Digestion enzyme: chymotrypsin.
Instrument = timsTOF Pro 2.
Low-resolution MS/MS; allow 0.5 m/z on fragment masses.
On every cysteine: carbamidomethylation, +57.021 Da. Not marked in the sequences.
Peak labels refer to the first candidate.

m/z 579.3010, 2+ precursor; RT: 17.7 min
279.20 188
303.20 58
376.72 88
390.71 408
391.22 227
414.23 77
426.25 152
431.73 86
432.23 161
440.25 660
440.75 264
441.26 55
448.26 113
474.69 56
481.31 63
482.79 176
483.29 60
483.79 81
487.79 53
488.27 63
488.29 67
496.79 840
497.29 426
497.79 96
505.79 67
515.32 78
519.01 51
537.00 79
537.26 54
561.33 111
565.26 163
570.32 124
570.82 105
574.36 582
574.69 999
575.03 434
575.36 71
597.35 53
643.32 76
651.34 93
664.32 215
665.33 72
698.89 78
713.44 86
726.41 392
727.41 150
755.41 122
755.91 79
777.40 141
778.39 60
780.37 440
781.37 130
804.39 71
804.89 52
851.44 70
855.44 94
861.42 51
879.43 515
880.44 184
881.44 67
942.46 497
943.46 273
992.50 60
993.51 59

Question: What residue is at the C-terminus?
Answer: Phenylalanine, written F.

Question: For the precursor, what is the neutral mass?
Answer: Result 1156.587 Da; calc: (m/z − 1.00728) × 2.

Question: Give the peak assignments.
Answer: 279.20 = y2 +IF; 515.32 = y4 +HV; 726.41 = y6 +PN; 855.44 = y7 +E; 942.46 = y8 +S; 303.20 = b3 +SKS; 432.23 = b4 +E; 643.32 = b6 +PN; 780.37 = b7 +H; 390.71 = b7 2+; 879.43 = b8 +V; 440.25 = b8 2+; 992.50 = b9 +I; 496.79 = b9 2+; 497.29 = y4-H2O; 414.23 = b4-H2O; 861.42 = b8-H2O; 851.44 = a8; 570.32 = p-H2O 2+; 727.41 = y6 M+1; 781.37 = b7 M+1; 880.44 = b8 M+1; 943.46 = y8 M+1

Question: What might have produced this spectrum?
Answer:
* SKSEPNHVIF (99%)

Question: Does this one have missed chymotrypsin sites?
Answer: None were missed.

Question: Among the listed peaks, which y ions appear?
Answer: y2, y4, y6, y7 and y8.